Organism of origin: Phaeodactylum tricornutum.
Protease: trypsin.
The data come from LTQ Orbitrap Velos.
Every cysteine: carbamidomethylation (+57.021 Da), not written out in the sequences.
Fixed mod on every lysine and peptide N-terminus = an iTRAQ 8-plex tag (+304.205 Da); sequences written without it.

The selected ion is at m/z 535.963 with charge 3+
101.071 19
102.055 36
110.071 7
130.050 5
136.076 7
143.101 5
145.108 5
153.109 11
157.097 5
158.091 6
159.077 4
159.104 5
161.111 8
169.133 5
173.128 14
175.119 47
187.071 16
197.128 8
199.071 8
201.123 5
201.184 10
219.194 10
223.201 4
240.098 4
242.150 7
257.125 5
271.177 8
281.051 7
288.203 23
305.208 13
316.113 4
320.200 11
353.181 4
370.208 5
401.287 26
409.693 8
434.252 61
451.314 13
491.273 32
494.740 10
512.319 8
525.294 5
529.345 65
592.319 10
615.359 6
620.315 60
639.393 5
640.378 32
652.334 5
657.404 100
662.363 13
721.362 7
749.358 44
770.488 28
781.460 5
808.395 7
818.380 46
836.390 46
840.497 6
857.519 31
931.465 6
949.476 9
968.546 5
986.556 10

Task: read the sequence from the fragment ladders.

In neutral form, the 3+ precursor at m/z 535.963 has a mass of 1604.867 Da.

y series, read from the C-terminus, starting from water plus a proton (19.018):
y1 175.119: +156.101 = R
y2 288.203: +113.084 = L/I
y3 401.287: +113.084 = L/I
y4 529.345: +128.058 = Q
y5 657.404: +128.059 = Q
y6 770.488: +113.084 = L/I
y7 857.519: +87.031 = S
y8 986.556: +129.037 = E
Subtracting the last y ion from MH+: 619.32 = maybe E + W, after taking off the terminal +304.21; order not shown

b ladder, starting at 1.007 for a proton, read from the N-terminus:
b1 434.252: +433.245 = E with the terminal +304.21
b2 491.273: +57.021 = G
b3 620.315: +129.042 = E
b4 749.358: +129.043 = E
b5 836.390: +87.032 = S
b6 949.476: +113.086 = L/I

Match: EGEESLQQILR, calculated mass 1604.868 Da. The ladders do not distinguish L from I.

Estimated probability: 0.99
Ion assignments: Q immonium 101.071 | E immonium 102.055 | y1-NH3 158.091 | internal GE-CO 159.077 | internal SL-CO 173.128 | y1 175.119 | internal GE 187.071 | internal SL 201.123 | internal LQ 242.150 | internal QQ 257.125 | y2-NH3 271.177 | y2 288.203 | internal GEE 316.113 | internal LQQ 370.208 | y3 401.287 | b1 434.252 | b2 491.273 | y4-NH3 512.319 | y4 529.345 | a3 592.319 | b3 620.315 | y5-NH3 640.378 | y5 657.404 | a4 721.362 | b4 749.358 | y6 770.488 | a5 808.395 | b5-H2O 818.380 | b5 836.390 | y7-NH3 840.497 | y7 857.519 | b6-H2O 931.465 | b6 949.476 | y8-H2O 968.546 | y8 986.556